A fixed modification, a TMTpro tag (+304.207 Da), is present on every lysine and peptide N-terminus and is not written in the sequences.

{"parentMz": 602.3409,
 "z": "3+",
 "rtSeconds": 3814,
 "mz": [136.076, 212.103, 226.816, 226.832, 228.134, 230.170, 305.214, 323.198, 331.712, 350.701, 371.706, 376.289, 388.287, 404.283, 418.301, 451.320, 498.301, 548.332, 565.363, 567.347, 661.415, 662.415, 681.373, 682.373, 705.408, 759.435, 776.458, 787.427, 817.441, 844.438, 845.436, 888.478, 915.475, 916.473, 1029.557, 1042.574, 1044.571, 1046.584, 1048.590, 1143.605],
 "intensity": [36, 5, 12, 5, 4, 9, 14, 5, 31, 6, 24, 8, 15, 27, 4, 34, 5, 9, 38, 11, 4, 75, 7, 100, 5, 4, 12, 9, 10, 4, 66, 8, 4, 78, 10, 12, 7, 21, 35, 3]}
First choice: VYDYAINPNK
Match confidence: secure, 99%
Mods: only the fixed ones; Elemental formula: C71[13C]14H131N15[15N]4O23; Order not fixed by the main ion series: none
Labelled peaks: 136.076 (immonium Y) | 212.103 (internal NP) | 228.134 (internal IN) | 305.214 (cleaved tag) | 323.198 (y3-17^2+) | 331.712 (y3^2+) | 376.289 (a1) | 404.283 (b1) | 451.320 (y1) | 548.332 (y2-17) | 565.363 (y2) | 567.347 (b2) | 662.415 (y3) | 682.373 (b3) | 759.435 (y4-17) | 776.458 (y4) | 817.441 (a4) | 845.436 (b4) | 888.478 (a5) | 916.473 (b5) | 1029.557 (b6) | 1143.605 (b7)

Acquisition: Protease for the digest: trypsin. Instrument = Orbitrap Fusion Lumos.